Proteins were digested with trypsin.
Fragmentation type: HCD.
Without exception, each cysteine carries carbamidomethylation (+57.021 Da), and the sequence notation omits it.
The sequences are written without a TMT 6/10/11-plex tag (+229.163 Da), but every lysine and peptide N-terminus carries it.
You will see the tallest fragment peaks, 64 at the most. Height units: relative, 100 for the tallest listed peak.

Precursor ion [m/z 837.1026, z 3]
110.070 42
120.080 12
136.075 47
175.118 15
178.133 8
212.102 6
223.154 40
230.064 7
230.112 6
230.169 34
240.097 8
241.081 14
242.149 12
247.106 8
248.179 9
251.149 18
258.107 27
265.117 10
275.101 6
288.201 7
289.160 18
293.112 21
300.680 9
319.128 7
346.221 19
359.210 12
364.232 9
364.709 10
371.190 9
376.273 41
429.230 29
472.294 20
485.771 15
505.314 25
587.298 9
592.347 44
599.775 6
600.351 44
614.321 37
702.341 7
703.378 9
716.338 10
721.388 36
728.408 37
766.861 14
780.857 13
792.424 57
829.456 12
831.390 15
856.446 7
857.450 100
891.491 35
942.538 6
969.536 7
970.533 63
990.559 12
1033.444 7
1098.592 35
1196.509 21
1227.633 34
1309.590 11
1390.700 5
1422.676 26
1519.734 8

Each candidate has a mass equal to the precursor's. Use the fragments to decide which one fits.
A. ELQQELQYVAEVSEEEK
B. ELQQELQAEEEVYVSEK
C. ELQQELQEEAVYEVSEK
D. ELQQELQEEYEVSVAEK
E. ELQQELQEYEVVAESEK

The peptide is ELQQELQEYEVVAESEK (E).

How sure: near certain, 99%
Marked peaks: 376.273 -> y1, 505.314 -> y2, 592.347 -> y3, 721.388 -> y4, 792.424 -> y5, 891.491 -> y6, 990.559 -> y7, 359.210 -> b1, 472.294 -> b2, 600.351 -> b3, 728.408 -> b4, 857.450 -> b5, 970.533 -> b6, 1098.592 -> b7, 1227.633 -> b8, 1390.700 -> b9, 1519.734 -> b10, 703.378 -> y4-H2O, 829.456 -> a5, 942.538 -> a6, 230.112 -> internal QE-CO, 240.097 -> internal QE-H2O, 242.149 -> internal LQ, 258.107 -> internal QE, 265.117 -> internal EY-CO, 275.101 -> internal EY-H2O, 293.112 -> internal EY, 371.190 -> internal QEL, 136.075 -> immonium Y, 230.169 -> cleaved tag